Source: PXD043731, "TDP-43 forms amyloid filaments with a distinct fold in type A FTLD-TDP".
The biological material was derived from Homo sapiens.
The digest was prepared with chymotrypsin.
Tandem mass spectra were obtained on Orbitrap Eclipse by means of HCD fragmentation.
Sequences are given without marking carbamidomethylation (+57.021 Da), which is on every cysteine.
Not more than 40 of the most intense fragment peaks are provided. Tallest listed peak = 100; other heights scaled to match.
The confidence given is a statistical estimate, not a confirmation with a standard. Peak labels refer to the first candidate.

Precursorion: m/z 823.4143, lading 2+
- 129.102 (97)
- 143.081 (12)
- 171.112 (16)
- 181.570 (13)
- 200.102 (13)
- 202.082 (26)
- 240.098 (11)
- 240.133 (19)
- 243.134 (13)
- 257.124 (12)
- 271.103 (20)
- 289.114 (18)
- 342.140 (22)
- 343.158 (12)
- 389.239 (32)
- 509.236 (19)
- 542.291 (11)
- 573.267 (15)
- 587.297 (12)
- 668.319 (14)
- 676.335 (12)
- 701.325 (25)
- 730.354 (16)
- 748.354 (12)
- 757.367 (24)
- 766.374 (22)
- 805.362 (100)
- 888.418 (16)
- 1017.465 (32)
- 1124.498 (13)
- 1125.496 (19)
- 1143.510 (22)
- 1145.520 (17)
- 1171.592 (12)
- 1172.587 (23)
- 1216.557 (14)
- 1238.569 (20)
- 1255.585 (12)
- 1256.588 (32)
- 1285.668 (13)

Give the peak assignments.
143.081 b2; 257.124 internal AQG; 343.158 b4; 509.236 b11++; 542.291 b6; 573.267 b12++; 701.325 b15++; 730.354 b8; 888.418 b10; 1017.465 b11; 1145.520 b12; 1216.557 b13; 1285.668 y13-H2O

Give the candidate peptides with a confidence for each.
AAAEKAGMSAEQAQGLL
Estimated confidence: 99%